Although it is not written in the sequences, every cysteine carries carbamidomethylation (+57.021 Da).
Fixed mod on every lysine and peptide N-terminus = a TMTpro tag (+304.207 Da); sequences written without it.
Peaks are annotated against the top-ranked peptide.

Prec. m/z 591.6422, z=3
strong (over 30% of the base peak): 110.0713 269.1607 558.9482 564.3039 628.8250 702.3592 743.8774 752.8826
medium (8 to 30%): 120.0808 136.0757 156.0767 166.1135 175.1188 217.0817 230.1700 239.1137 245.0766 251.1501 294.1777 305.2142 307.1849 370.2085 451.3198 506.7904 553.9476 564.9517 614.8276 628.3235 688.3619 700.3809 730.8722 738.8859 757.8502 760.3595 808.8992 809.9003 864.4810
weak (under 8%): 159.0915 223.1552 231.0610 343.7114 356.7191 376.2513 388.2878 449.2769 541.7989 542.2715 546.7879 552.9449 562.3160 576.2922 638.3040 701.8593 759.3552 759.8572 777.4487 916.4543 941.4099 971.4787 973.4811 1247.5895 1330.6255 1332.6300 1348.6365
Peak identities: y2 +HL 269.16, y3 +T 370.21, b2(2+) +CK 449.28, b3(2+) +D 506.79, b4(2+) +D 564.30, b5(2+) +E 628.83, b6(2+) +F 702.36, b7(2+) +T 752.88, y2-H2O 251.15, b7-H2O(2+) 743.88, int. DE-CO 217.08, int. DD 231.06, int. TH 239.11, int. DE 245.08, Imm-H 110.07, Imm-F 120.08, whole tag 305.21
Call: CKDDEFTHL
Posterior probability: 0.99
Modifications: only the fixed ones
Molecular formula: C65[13C]14H123N15[15N]4O24S
Calculated monoisotopic mass: 1771.9060 Da
Precursor mass error: -0.7 ppm
From protein: Calreticulin (Calr, P14211)
Protein positions: 163-171
Organism: Mus musculus
Cleavage: one end was not made by the enzyme
Order not shown by the fragments: C1-K2, H8-L9

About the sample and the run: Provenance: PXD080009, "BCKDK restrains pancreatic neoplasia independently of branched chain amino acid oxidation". Sample organism: Mus musculus. Conditions of this sample: material: pancreas tissue; extract: phosphopeptide enrichment (Fe-NTA). Digestion protease: trypsin. Run on Orbitrap Fusion Lumos, fragmented with HCD.